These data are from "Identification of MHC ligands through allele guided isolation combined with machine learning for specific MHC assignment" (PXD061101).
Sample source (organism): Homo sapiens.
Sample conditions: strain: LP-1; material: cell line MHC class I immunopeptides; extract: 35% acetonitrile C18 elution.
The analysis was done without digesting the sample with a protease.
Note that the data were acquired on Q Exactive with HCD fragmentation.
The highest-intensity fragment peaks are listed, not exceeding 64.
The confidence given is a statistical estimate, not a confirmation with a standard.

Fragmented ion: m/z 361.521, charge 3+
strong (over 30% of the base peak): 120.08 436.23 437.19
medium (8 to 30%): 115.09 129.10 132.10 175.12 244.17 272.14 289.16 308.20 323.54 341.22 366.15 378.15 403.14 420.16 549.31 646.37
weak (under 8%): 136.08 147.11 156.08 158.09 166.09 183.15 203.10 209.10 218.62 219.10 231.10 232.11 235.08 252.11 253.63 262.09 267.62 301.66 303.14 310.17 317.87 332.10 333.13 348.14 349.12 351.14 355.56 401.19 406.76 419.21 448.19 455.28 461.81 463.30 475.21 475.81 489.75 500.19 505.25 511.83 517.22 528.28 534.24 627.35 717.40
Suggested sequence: NNHAPLFNR
Match probability: 0.95
PTMs: none; Elemental formula: C47H71N17O13; Matched intensity: 59%; Precursor neutral mass: 1081.541 Da; Order taken from the database: N1-H3
Marked peaks: 436.23 [y(3)]; 120.08 [F immonium]; 437.19 [b(4)]; 289.16 [y(2)]; 646.37 [y(5)]; 175.12 [y(1)]; 549.31 [y(4)]; 366.15 [b(3)]; 420.16 [b(4)-NH3]; 272.14 [y(2)-NH3]; 717.40 [y(6)]; 267.62 [b(5)²⁺]; 534.24 [b(5)]; 218.62 [y(3)²⁺]; 348.14 [b(3)-H2O]; 209.10 [internal HA]; 252.11 [internal NH]; 419.21 [y(3)-NH3]; 517.22 [b(5)-NH3]; 349.12 [b(3)-NH3]; 158.09 [y(1)-NH3]; 219.10 [b(4)²⁺]